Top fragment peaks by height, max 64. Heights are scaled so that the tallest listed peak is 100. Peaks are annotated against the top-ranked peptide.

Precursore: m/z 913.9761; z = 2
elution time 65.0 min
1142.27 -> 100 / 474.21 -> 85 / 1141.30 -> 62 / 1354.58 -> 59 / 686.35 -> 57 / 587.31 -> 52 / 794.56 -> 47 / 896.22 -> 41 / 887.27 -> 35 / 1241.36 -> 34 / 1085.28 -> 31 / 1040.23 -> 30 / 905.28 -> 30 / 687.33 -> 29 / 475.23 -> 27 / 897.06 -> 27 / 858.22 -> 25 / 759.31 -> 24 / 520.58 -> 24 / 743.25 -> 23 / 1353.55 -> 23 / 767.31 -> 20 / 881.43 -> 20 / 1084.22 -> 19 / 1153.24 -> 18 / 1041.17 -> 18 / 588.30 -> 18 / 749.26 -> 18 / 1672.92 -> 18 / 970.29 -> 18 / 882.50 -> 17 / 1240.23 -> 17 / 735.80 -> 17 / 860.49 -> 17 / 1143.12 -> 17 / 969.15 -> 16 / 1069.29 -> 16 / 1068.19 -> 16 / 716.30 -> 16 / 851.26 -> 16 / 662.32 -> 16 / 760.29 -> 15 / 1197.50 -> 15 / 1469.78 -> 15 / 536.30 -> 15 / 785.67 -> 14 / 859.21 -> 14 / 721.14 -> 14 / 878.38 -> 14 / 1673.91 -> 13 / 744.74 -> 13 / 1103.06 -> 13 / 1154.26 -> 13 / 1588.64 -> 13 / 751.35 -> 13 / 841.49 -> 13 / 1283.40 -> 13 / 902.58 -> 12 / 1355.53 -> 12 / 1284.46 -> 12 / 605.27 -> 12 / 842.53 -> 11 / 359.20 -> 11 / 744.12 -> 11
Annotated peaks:
- y8, 759.31
- y9, 858.22
- y11, 1084.22
- y12, 1141.30
- y14, 1353.55
- b1, 359.20
- b2, 474.21
- b3, 587.31
- b4, 686.35
- b5, 743.25
- b11, 1283.40
- y10-NH3, 970.29
- b2 13C, 475.23
- b3 13C, 588.30
- b4 13C, 687.33
- b5 13C, 744.12
- y8 13C, 760.29
- y9 13C, 859.21
- b11 13C, 1284.46
Proposed peptides: {"(+229.16)-EDLVGPEVGASPQSGR": "near certain"}
PTMs: a TMT 6/10/11-plex tag on the N-terminus; Chemical formula: C74[13C]4H128N21[15N]O28; Calculated mass: 1825.9373 Da; Bond coverage: 8 of 15; From protein: Ras-specific guanine nucleotide-releasing factor RalGPS2 (RALGPS2, Q86X27); Position in protein: 298-313; Measured neutral mass: 1825.938 Da; Order not fixed by the main ion series: P6-E7, G9-S11, P12-R16

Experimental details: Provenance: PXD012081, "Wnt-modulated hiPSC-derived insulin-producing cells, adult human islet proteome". The sample was prepared from Homo sapiens. Experimental condition: run type: fraction series; material: hiPSC-derived pancreatic endocrine cells and adult pancreatic islets (mixed in TMT pool); extract: basic pH reversed-phase peptide fraction. Proteins were proteolysed with trypsin. MS instrument: Orbitrap Fusion | fragmentation: CID. Low-resolution MS/MS; allow 0.5 m/z on fragment masses.